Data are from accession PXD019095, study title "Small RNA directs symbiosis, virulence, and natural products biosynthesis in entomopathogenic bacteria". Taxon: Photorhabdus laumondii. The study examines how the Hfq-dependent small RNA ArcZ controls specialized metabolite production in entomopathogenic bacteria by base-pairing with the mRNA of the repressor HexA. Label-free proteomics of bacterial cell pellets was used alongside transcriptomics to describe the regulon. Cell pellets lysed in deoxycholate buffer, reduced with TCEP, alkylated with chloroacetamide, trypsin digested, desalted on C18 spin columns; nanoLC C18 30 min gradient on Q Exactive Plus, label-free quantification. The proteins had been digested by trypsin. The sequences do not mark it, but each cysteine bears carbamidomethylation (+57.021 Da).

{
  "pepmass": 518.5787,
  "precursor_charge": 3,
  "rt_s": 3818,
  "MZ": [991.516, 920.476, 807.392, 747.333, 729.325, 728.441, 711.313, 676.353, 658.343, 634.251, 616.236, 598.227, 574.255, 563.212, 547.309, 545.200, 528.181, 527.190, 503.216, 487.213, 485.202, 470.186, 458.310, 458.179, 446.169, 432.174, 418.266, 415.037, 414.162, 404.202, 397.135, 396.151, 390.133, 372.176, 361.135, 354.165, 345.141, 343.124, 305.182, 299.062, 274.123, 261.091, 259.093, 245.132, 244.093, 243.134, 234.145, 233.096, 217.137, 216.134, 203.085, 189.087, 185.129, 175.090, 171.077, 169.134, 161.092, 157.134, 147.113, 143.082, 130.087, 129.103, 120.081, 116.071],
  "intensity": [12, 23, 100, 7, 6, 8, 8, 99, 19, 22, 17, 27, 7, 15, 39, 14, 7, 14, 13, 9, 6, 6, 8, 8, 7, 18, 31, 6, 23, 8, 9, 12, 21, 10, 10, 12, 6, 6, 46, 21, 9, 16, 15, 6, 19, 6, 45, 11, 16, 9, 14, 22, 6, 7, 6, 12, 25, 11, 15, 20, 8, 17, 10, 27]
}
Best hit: STGDAMALMEELASK
Estimated confidence: 0.99
Modifications: none
Formula: C63H108N16O25S2
Precursor mass error: +1.9 ppm
Cleavages seen: 12 of 14
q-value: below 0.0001
Protein: Efflux pump membrane transporter (GPY51_11160, A0A6L9JKQ3)
Taxon: Photorhabdus laumondii
Stretches of unproven order: S1-T2, G3-D4
Annotation:
- 129.103: y(1)-H2O
- 130.087: y(1)-NH3
- 147.113: y(1)
- 157.134: internal AL-CO
- 161.092: a(2)
- 171.077: b(2)-H2O
- 175.090: internal AM-CO
- 185.129: internal AL
- 189.087: b(2)
- 203.085: internal AM
- 216.134: y(2)-H2O
- 217.137: internal LM-CO
- 233.096: internal ME-CO
- 234.145: y(2)
- 243.134: internal EL
- 244.093: internal GDA
- 245.132: internal LM
- 259.093: internal EE
- 261.091: internal ME
- 274.123: internal AMA
- 305.182: y(3)
- 343.124: b(4)-H2O
- 345.141: internal TGDA
- 354.165: internal EEL-H2O
- 361.135: b(4)
- 372.176: internal EEL
- 390.133: internal MEE
- 404.202: y(7)++
- 414.162: b(5)-H2O
- 418.266: y(4)
- 432.174: b(5)
- 503.216: internal LMEE
- 545.200: b(6)-H2O
- 547.309: y(5)
- 563.212: b(6)
- 616.236: b(7)-H2O
- 634.251: b(7)
- 658.343: y(6)-H2O
- 676.353: y(6)
- 729.325: b(8)-H2O
- 747.333: b(8)
- 807.392: y(7)
- 920.476: y(8)
- 991.516: y(9)